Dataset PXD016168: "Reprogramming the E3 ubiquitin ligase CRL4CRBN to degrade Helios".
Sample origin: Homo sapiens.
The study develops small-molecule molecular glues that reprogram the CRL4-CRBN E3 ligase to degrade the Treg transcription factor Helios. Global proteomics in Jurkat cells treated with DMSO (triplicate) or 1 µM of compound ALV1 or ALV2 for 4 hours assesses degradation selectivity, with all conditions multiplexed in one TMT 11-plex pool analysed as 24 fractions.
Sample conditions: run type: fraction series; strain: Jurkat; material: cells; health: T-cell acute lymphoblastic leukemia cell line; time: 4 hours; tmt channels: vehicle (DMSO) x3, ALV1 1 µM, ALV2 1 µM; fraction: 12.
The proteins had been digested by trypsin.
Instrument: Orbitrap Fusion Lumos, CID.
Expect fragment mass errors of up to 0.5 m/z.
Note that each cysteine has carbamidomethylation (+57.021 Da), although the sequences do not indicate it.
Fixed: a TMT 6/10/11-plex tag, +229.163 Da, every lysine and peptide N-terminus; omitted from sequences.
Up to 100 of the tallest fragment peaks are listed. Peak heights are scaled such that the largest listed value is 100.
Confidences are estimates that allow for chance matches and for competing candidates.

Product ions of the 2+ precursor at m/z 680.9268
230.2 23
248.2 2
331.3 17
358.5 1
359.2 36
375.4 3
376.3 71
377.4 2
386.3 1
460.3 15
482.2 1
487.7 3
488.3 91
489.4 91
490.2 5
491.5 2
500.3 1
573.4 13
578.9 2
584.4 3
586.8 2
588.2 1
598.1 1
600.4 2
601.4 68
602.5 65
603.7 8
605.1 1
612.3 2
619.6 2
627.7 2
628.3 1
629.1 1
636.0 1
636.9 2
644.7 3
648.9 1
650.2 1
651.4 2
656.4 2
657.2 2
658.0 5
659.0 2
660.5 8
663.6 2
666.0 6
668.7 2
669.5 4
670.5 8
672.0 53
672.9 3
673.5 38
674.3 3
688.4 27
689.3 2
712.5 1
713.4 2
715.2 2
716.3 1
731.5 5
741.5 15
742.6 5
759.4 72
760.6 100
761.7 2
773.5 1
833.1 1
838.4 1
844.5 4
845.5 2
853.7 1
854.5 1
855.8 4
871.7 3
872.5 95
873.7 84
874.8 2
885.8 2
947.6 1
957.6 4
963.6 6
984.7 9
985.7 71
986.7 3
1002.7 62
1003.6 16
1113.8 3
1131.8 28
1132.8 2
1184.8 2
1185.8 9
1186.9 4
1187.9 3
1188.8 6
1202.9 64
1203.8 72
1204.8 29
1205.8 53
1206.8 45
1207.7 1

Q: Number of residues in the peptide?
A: Length: 8 residues.

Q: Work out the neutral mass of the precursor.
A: The m/z less the proton mass (1.00728), all multiplied by 2, is 1359.839 Da.

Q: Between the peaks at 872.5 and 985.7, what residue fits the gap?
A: The interval measures 113.2 and matches leucine or isoleucine (L/I), residue mass 113.1.

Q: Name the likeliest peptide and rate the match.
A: EELSAILK (99%)

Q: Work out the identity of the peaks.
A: {"331.3": "a1", "359.2": "b1", "376.3": "y1", "377.4": "y1 13C", "460.3": "a2", "488.3": "b2", "489.4": "y2", "573.4": "a3", "584.4": "y3-H2O", "601.4": "b3", "602.5": "y3", "603.7": "y3 13C", "660.5": "a4", "670.5": "b4-H2O", "672.0": "parent-H2O++", "673.5": "y4", "688.4": "b4", "689.3": "b4 13C", "731.5": "a5", "741.5": "b5-H2O", "759.4": "b5", "760.6": "y5", "761.7": "y5 13C", "844.5": "a6", "855.8": "y6-H2O", "872.5": "b6", "984.7": "y7-H2O", "985.7": "b7", "986.7": "b7 13C", "1002.7": "y7", "1003.6": "y7 13C"}